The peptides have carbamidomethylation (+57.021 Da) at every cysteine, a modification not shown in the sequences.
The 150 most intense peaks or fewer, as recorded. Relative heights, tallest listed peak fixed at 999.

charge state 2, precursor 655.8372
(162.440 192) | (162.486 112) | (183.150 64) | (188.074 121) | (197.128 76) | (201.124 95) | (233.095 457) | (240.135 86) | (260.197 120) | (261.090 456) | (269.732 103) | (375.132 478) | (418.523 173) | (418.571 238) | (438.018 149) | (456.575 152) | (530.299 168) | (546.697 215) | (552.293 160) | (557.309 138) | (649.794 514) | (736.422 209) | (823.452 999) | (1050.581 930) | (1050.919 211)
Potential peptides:
  MENLSLAYEIK (prob. 0.99)
PTMs: none | Calculated monoisotopic mass: 1309.6588 Da | Cleavages seen: 5 of 10 | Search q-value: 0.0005
Marked peaks:
201.124	int. LS
233.095	a2
260.197	y2
261.090	b2
375.132	b3
736.422	y6
823.452	y7
1050.581	y9

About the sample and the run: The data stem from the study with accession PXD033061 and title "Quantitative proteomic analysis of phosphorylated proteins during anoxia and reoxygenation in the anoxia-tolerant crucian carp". The analysed material came from Carassius carassius. Sample conditions: material: brain; extract: phosphopeptides (TiO2 enrichment). Protein cleavage by trypsin. Instrument: Q Exactive.